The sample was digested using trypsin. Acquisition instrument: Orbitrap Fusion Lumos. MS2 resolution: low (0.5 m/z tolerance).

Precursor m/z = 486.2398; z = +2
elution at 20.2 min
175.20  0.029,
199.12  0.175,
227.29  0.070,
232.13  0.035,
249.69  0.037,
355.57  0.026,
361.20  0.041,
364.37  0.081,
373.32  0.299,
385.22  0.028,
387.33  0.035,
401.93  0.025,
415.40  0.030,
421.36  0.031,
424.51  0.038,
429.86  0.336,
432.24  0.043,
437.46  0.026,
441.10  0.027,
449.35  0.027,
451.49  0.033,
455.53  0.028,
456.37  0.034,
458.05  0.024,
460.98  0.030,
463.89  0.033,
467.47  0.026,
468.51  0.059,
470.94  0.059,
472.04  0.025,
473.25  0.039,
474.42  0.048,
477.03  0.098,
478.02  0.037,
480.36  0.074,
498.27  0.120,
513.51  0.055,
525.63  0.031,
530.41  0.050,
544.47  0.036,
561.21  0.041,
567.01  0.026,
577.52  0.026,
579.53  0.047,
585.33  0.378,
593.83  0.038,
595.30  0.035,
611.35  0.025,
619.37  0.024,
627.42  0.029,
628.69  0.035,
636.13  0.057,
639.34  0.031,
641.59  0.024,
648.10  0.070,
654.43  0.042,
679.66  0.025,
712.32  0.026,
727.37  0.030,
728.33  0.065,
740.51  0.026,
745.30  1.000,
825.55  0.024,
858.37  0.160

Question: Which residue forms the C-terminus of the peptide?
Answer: R (arginine).

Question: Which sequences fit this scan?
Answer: LLC(+57.02)SHEGR
Estimated confidence: 99%

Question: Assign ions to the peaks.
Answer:
  745.30 y6
  585.33 y5
  429.86 y7++
  373.32 y6++
  199.12 a2
  858.37 y7
  498.27 y4
  477.03 p-H2O++
  364.37 y6-H2O++
  227.29 b2
  728.33 y6-NH3
  361.20 y3
  232.13 y2
  387.33 b3
  727.37 y6-H2O
  175.20 y1
  740.51 b6
  611.35 b5

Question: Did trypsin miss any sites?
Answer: None present.

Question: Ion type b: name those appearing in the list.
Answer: b2, b3, b5 and b6.

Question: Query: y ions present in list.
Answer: y1, y2, y3, y4, y5, y6 and y7.

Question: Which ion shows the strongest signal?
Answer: mz=745.30; ion=y6; description=the last 6 residues (CSHEGR), charge 1+